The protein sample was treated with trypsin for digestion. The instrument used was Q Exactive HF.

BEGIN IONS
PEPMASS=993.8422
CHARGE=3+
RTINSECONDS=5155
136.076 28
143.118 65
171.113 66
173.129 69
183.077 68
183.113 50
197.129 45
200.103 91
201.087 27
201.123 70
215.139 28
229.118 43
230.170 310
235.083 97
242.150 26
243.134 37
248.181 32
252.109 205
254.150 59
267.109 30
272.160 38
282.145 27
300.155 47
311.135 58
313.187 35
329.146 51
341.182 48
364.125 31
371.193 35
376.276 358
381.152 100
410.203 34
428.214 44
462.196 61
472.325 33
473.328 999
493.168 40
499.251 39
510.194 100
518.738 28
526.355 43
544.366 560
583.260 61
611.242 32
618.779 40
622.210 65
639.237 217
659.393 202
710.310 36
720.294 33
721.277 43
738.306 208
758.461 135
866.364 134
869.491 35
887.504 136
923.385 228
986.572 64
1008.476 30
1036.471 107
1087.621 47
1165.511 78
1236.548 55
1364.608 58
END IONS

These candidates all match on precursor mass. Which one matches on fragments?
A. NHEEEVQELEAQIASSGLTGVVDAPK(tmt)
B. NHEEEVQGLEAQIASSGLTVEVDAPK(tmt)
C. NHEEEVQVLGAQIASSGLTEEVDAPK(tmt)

Answer: B
Totals of matched b and y ions: 11 for A, 23 for B and 12 for C.

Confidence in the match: secure, 99%
Assignments:
143.118  int(GL-CO)
171.113  int(GL)
173.129  int(TV-CO)
183.077  int(EA-H2O)
183.113  int(TV-H2O)
197.129  int(LT-H2O)
200.103  int(AQ)
201.087  int(EA)
201.123  int(TV)
215.139  int(LT)
229.118  int(EV)
230.170  tag ion
235.083  b2-NH3
242.150  int(QI)
243.134  int(LE)
252.109  b2
254.150  int(IAS-H2O)
267.109  int(HE)
272.160  int(IAS)
282.145  int(GLE-H2O)
300.155  int(GLE)
311.135  int(EAQ-H2O)
313.187  int(AQI)
329.146  int(EAQ)
364.125  b3-NH3
371.193  int(GLEA)
376.276  y1
381.152  b3
428.214  int(QGLE)
462.196  b8²⁺
473.328  y2
493.168  b4-NH3
510.194  b4
518.738  b9²⁺
526.355  y3-H2O
544.366  y3
583.260  b10²⁺
611.242  a5
618.779  b11²⁺
622.210  b5-NH3
639.237  b5
659.393  y4
710.310  a6
720.294  b6-H2O
721.277  b6-NH3
738.306  b6
758.461  y5
866.364  b7
869.491  y6-H2O
887.504  y6
923.385  b8
986.572  y7
1008.476  a9
1036.471  b9
1087.621  y8
1165.511  b10
1236.548  b11
1364.608  b12